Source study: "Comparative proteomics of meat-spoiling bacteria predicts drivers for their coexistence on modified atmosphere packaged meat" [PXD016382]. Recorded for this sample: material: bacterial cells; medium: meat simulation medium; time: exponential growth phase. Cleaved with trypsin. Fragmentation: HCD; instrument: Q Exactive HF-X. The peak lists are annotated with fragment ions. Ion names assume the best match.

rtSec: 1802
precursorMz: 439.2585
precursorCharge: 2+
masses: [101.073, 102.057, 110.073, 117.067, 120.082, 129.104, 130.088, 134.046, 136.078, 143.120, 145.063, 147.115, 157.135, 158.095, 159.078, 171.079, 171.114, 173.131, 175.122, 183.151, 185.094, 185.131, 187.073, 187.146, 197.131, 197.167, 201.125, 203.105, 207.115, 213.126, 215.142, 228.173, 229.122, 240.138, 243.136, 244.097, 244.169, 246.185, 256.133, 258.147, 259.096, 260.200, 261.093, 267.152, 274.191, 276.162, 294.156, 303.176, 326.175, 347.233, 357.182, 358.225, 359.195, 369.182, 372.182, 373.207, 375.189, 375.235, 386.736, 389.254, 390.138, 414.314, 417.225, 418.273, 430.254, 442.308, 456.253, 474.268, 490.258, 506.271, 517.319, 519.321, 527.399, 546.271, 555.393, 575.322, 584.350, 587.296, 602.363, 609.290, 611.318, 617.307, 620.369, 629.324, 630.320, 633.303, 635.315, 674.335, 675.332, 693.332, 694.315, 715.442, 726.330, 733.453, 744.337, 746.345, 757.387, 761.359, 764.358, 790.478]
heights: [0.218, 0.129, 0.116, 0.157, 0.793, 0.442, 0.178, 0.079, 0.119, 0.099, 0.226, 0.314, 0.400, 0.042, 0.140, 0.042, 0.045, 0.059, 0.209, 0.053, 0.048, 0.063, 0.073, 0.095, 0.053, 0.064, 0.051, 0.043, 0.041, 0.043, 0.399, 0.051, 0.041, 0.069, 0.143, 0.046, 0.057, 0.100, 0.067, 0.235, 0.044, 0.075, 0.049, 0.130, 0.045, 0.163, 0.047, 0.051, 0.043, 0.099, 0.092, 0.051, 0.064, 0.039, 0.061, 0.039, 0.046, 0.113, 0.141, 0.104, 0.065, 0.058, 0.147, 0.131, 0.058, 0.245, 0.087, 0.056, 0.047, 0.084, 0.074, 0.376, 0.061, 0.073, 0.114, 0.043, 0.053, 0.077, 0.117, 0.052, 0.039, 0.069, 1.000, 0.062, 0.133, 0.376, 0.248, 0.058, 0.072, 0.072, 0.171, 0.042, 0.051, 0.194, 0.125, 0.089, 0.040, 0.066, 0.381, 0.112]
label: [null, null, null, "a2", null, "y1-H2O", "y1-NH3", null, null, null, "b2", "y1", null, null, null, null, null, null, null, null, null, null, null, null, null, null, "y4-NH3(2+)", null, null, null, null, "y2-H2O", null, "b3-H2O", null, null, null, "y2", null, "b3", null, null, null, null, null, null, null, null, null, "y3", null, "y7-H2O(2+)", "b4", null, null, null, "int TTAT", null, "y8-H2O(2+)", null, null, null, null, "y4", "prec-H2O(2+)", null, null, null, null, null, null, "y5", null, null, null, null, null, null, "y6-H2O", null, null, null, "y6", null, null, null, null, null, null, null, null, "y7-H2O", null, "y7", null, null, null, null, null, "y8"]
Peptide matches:
#1 SGLTTATVK - 99%
Share of listed intensity explained: 34%
Backbone bonds with an ion: 8 of 8
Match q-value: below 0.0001
Order taken from the database: none